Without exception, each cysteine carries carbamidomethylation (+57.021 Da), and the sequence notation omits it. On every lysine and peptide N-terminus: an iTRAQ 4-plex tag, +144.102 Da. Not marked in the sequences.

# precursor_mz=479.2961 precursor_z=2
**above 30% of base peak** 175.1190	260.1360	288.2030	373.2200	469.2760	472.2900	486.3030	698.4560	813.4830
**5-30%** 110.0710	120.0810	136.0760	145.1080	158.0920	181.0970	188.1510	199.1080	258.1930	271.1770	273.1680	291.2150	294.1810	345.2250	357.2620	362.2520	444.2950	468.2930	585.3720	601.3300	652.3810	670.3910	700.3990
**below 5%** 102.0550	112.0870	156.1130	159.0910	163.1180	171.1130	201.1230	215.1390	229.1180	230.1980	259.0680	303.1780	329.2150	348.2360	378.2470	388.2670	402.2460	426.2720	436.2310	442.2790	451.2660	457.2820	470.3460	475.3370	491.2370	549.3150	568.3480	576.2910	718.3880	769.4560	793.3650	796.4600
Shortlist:
1. DIVPTLR: good, 95%
Modifications: only the fixed ones
Calculated mass: 956.5777 Da
Precursor mass error: -0.0 ppm
Intensity explained: 61%
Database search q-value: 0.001
Protein: 2-hydroxyacyl-CoA lyase 2 (Ilvbl, Q8BU33)
Residues: 184-190
Order taken from the database: P4-T5
Peak assignments: 112.0870 -> imm. R-NH3, 145.1080 -> tag ion, 158.0920 -> y(1)-NH3, 171.1130 -> int(PT-CO), 175.1190 -> y(1), 181.0970 -> int(PT-H2O), 199.1080 -> int(PT), 215.1390 -> int(TL), 260.1360 -> b(1), 271.1770 -> y(2)-NH3, 288.2030 -> y(2), 345.2250 -> a(2), 373.2200 -> b(2), 444.2950 -> a(3), 468.2930 -> y(4)-H2O, 469.2760 -> y(4)-NH3, 472.2900 -> b(3), 486.3030 -> y(4), 568.3480 -> y(5)-NH3, 585.3720 -> y(5), 652.3810 -> b(5)-H2O, 670.3910 -> b(5), 698.4560 -> y(6)

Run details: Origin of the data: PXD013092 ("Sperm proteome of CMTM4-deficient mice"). The sample analysed here came from Mus musculus. Experimental condition: material: sperm; itraq mix: Cmtm4 knockout and wild type. Digestion enzyme: trypsin. For these measurements the instrument was Q Exactive.